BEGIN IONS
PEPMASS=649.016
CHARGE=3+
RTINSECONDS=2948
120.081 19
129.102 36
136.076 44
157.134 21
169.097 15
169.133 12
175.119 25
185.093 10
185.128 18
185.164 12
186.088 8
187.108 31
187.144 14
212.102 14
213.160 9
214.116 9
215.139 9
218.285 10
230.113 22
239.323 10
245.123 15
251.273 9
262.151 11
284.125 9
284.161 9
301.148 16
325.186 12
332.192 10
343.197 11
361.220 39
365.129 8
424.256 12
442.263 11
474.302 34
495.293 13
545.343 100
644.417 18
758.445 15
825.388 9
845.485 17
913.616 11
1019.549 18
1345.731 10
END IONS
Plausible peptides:
1) AGTLVAIGDQSSSNVAIVSR, firm, 99%
Molecular formula: C81H141N25O30
Monoisotopic mass: 1944.0276 Da
Explained intensity: 71%
Cleavages seen: 12 of 19
Observed mass: 1944.026 Da
Residues the ladder does not order: A1-T3, A6-Q10
Labelled peaks: y(1) = 175.119 | y(2) = 262.151 | y(3) = 361.220 | y(4) = 474.302 | y(5) = 545.343 | y(6) = 644.417 | y(7) = 758.445 | y(8) = 845.485 | y(10) = 1019.549 | b(3) = 230.113 | b(4) = 343.197 | b(5) = 442.263 | y(2)-NH3 = 245.123 | b(3)-H2O = 212.102 | b(4)-H2O = 325.186 | b(5)-H2O = 424.256 | b(6)-H2O = 495.293 | int. AI-CO = 157.134 | int. VS-H2O = 169.097 | int. AI = 185.128 | int. LV-CO = 185.164 | int. VS = 187.108 | int. TL-CO = 187.144 | int. LV = 213.160 | int. NV = 214.116 | int. TL = 215.139 | int. SNV = 301.148

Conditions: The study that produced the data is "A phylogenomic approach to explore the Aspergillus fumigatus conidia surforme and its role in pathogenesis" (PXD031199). Conditions of this sample: material: conidial surface peptides (trypsin shaving); medium: potato dextrose agar. The enzyme used for digestion was trypsin. What were the spectra measured on? Q Exactive HF.